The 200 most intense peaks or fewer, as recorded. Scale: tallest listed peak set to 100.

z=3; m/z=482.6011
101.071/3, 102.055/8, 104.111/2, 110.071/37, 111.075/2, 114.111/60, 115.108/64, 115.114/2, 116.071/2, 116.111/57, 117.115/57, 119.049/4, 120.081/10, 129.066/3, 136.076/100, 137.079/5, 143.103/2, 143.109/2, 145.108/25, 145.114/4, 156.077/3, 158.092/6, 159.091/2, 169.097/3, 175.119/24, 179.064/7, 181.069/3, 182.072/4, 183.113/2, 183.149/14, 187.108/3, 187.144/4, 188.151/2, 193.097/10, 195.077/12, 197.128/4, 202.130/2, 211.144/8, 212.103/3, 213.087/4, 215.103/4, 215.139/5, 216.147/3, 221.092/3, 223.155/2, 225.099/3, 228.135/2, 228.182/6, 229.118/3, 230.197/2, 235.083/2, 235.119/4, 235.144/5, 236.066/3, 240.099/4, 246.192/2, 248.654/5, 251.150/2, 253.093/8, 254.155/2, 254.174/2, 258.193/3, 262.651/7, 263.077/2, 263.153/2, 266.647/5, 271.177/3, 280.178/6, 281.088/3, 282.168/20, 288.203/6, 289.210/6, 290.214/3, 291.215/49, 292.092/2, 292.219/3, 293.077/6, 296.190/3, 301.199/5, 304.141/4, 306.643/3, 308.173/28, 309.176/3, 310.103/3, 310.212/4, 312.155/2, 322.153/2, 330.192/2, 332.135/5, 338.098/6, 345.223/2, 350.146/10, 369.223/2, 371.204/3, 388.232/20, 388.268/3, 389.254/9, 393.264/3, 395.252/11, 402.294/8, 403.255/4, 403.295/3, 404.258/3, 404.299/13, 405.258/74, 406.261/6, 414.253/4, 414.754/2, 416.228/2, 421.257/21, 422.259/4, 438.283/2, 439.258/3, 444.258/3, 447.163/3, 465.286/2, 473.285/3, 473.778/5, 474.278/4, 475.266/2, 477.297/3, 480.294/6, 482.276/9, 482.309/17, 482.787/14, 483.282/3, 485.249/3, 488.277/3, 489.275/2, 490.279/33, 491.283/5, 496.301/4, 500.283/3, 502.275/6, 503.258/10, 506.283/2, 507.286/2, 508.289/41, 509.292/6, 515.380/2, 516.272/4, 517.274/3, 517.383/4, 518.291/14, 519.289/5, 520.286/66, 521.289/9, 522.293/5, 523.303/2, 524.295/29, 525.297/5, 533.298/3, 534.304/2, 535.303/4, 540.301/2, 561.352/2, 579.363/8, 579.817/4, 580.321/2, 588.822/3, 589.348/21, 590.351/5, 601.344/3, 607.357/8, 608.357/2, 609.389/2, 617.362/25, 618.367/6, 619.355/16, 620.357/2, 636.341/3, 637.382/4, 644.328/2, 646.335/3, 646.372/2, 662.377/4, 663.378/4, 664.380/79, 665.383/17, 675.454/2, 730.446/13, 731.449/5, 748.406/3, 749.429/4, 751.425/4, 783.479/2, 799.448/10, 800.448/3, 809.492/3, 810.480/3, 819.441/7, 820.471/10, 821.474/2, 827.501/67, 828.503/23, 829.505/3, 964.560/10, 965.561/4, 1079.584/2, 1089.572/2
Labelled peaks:
291.215: y1 +K[+144.1021]
405.258: y2 +N
520.286: y3 +D
619.355: y4 +V
308.173: b1 +[+144.1021]-Y
421.257: b2 +I
508.289: b3 +S
607.357: b4 +V
664.380: b5 +G
388.232: y2-NH3
502.275: y3-H2O
503.258: y3-NH3
601.344: y4-H2O
490.279: b3-H2O
589.348: b4-H2O
646.372: b5-H2O
280.178: a1
393.264: a2
480.294: a3
579.363: a4
169.097: int. SV-H2O
187.108: int. SV
193.097: int. GY-CO
215.103: int. VD
221.092: int. GY
136.076: immonium Y
145.108: tag ion
114.111: reporter
115.108: reporter
115.114: reporter
116.111: reporter
117.115: reporter
137.079: immonium Y+i
292.219: y1+i
309.176: b1+i
406.261: y2+i
422.259: b2+i
491.283: b3-H2O+i
509.292: b3+i
521.289: y3+i
522.293: y3+2i
590.351: b4-H2O+i
608.357: b4+i
620.357: y4+i
665.383: b5+i
Best candidate: [+144.1021]-YISVGYVDNK[+144.1021]
Estimated confidence: firm
Chemical formula: C61[13C]6H104N14[15N]2O19
Theoretical neutral mass: 1444.7806 Da
Precursor error: +0.6 ppm
Intensity explained: 53%
Bonds covered: 9 of 9
Order taken from the database: none

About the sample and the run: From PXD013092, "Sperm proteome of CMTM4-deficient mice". Source species: Mus musculus. Conditions of this sample: material: sperm; itraq mix: Cmtm4 knockout and wild type. Digested with trypsin. The instrument was Q Exactive.